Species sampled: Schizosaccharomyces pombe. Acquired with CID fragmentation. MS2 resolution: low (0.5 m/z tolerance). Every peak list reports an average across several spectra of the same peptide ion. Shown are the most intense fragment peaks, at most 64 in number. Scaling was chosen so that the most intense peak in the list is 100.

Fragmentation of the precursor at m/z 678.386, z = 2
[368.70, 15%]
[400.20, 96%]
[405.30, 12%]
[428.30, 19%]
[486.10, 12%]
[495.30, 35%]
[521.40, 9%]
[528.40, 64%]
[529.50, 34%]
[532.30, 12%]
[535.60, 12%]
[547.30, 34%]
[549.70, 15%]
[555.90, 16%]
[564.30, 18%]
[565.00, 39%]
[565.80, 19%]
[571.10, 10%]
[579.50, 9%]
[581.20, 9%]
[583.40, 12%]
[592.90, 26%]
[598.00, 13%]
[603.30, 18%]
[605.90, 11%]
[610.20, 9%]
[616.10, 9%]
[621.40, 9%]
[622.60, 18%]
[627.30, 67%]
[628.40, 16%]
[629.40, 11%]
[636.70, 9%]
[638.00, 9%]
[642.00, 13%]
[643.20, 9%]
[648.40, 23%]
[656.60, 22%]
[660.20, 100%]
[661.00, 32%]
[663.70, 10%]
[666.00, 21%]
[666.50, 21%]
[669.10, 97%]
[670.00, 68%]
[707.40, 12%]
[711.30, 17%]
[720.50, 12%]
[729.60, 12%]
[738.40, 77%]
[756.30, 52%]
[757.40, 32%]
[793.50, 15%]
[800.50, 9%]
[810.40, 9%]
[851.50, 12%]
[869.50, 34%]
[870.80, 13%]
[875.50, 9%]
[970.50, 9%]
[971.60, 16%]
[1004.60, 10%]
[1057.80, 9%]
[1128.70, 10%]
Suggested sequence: LNASTIEVKPQR 0.99
PTMs: none
Chemical formula: C58H102N18O19
Calculated monoisotopic mass: 1354.7569 Da
Explained intensity: 37%
Backbone bonds with an ion: 7 of 11
Source protein: Putative ribosomal recycling factor, mitochondrial (rrf1, O74734)
Stretches of unproven order: L1-N2, A3-S4, P10-R12
Annotated peaks:
669.10	p-H2O 2+
400.20	y3
627.30	y5
528.40	y4
756.30	y6
565.00	y10 2+
869.50	y7
757.40	y6 iso1
711.30	b7-H2O
628.40	y5 iso1
851.50	y7-H2O
1128.70	y10
810.40	b8-H2O
970.50	y8